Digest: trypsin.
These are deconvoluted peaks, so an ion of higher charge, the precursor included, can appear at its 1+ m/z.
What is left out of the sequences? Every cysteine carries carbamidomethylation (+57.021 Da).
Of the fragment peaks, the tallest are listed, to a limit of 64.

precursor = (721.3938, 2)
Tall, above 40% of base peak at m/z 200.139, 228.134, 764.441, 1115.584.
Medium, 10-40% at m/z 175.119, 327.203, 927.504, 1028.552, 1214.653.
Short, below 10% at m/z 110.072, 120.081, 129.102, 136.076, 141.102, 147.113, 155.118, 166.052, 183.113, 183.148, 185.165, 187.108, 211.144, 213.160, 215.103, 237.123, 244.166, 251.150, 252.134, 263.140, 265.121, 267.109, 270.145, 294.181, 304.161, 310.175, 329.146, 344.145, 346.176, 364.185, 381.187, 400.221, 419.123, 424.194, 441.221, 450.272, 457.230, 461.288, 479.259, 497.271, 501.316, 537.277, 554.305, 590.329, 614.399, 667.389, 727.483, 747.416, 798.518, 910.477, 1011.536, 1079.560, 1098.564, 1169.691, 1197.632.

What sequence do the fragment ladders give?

Precursor m/z = 721.3938, charge = 2+, neutral mass = 1440.773 Da.

Beginning at water plus a proton (19.018), read the y ions from the C-terminus:
y1 175.119: +156.101 = R
y2 304.161: +129.042 = E
y3 441.221: +137.060 = H
y4 554.305: +113.084 = L/I
y5 667.389: +113.084 = L/I
y6 764.441: +97.052 = P
y7 927.504: +163.063 = Y
y8 1028.552: +101.048 = T
y9 1115.584: +87.032 = S
y10 1214.653: +99.069 = V
Spacing between the final y ion and MH+: 227.13 = a gap that may be A + R, or L/I + N, or Q + V (this step gives no order)

Starting from a proton (1.007), the b series reads from the N-terminus:
b2 228.134: +227.127 = a gap that may be A + R, or L/I + N, or Q + V (this step gives no order)
b3 327.203: +99.069 = V

Partial sequence: [227.127 Da]VSTYPLLHER. Mass does not tell L from I, so L stands for either.

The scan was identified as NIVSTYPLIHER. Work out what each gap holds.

227.127 = NI (calculated 227.127)
Its calculated mass is 1440.773 Da, and the precursor gives 1440.773.

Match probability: 99%
Ions assigned: [(110.072, "imm(H)"), (136.076, "imm(Y)"), (175.119, "y_1"), (183.148, "int PL-CO"), (185.165, "int IV-CO"), (187.108, "int VS"), (200.139, "a_2"), (211.144, "int PL"), (213.160, "int IV"), (228.134, "b_2"), (251.150, "int IH"), (267.109, "int HE"), (304.161, "y_2"), (310.175, "b_3-NH3"), (327.203, "b_3"), (424.194, "y_3-NH3"), (441.221, "y_3"), (461.288, "int PLIH"), (497.271, "b_5-H2O"), (537.277, "y_4-NH3"), (554.305, "y_4"), (590.329, "int PLIHE"), (667.389, "y_5"), (747.416, "y_6-NH3"), (764.441, "y_6"), (910.477, "y_7-NH3"), (927.504, "y_7"), (1028.552, "y_8"), (1098.564, "y_9-NH3"), (1115.584, "y_9"), (1197.632, "y_10-NH3"), (1214.653, "y_10")]